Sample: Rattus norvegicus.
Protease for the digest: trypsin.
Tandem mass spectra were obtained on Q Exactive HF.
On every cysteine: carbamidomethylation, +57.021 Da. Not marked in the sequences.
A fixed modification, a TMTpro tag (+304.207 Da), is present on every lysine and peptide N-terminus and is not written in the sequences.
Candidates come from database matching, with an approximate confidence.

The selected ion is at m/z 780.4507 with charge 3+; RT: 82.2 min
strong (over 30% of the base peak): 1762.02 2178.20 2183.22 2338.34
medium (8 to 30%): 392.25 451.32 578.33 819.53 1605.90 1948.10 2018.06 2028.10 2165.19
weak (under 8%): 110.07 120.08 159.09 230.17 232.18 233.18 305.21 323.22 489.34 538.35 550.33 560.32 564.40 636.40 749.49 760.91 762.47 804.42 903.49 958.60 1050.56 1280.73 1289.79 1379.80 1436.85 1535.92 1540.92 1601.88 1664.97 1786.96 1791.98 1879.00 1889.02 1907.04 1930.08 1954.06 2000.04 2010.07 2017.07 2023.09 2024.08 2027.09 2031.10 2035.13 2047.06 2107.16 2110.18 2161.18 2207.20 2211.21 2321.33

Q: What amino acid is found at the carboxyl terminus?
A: That is lysine (K).

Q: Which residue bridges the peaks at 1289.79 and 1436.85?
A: The distance between the peaks is 147.06, which fits the residue mass of phenylalanine (F), 147.07.

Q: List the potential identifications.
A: SWPEVFSNLRPSALK, probability 99%

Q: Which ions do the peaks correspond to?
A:
- y1, 451.32
- y2, 564.40
- y5, 819.53
- y9, 1289.79
- y10, 1436.85
- y11, 1535.92
- y12, 1664.97
- y13, 1762.02
- y14, 1948.10
- b1, 392.25
- b2, 578.33
- b4, 804.42
- b5, 903.49
- b6, 1050.56
- b10^2+, 760.91
- b14, 1889.02
- y6-NH3, 958.60
- y14-H2O, 1930.08
- b2-H2O, 560.32
- a2, 550.33
- imm F, 120.08
- imm W, 159.09
- intact tag, 305.21

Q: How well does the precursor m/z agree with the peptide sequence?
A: The calculated m/z is 780.4504, so the error is +0.4 ppm.